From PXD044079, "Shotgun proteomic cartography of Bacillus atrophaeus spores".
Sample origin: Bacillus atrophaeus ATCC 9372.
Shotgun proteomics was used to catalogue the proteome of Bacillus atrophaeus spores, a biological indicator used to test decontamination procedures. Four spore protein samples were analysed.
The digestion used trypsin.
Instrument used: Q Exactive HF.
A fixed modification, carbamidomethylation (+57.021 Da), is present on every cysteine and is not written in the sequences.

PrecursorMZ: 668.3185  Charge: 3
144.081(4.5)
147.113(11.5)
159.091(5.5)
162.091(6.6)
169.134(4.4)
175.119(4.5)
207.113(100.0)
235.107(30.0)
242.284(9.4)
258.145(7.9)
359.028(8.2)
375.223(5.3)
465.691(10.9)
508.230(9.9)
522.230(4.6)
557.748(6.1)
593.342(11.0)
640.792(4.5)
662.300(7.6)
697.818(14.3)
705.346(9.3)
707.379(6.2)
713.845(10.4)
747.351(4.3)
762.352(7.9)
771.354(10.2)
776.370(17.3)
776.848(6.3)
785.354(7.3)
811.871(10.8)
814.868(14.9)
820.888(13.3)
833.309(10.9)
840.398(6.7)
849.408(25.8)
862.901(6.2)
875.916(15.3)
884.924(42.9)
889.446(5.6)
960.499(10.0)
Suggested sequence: SFAGVDAFPIALATNDVEK plus a calcium ion in place of two protons (+37.947 Da), site not determined 0.90
Taxon: Bacillus atrophaeus
Matched peaks: y(1) at 147.113; a(2) at 207.113; b(2) at 235.107; y(2)-18 at 258.145; y(3) at 375.223; y(6) at 705.346; y(14)-18^2 at 762.352; y(14)^2 at 771.354; y(7) at 776.370; y(15)^2 at 820.888; b(8) at 833.309; y(16)-18^2 at 840.398; y(16)^2 at 849.408; y(17)-18^2 at 875.916; y(17)^2 at 884.924; y(8) at 889.446; y(9) at 960.499